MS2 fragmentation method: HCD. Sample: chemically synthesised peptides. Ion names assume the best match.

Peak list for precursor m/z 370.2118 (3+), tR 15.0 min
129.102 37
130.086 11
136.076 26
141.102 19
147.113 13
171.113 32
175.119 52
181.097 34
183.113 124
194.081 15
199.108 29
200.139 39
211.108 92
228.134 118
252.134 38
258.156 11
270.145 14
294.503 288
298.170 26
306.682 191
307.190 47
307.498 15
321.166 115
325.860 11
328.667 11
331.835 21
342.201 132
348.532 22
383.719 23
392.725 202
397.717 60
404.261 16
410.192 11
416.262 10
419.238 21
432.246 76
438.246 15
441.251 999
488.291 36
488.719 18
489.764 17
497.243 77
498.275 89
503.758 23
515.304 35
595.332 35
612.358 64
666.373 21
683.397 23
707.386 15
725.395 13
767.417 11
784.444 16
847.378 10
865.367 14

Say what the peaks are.
y1 = 175.119, y4 = 515.304, y4²⁺ = 258.156, y5 = 612.358, y5²⁺ = 306.682, y6 = 683.397, y6²⁺ = 342.201, y7 = 784.444, y7²⁺ = 392.725, y8²⁺ = 441.251, y8³⁺ = 294.503, y9²⁺ = 498.275, b2 = 228.134, y5-NH3 = 595.332, y5-NH3²⁺ = 298.170, y6-NH3 = 666.373, y7-NH3 = 767.417, y7-H2O²⁺ = 383.719, y8-H2O²⁺ = 432.246, y9-NH3²⁺ = 489.764, b2-NH3 = 211.108, a2 = 200.139, internal PT-CO = 171.113, internal PT-H2O = 181.097, internal PT = 199.108, internal PTA-H2O = 252.134, internal PTA = 270.145, internal PPSR = 438.246

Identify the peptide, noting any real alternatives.
LNPTAPPSRR
P(correct): 0.99
Could also be: none found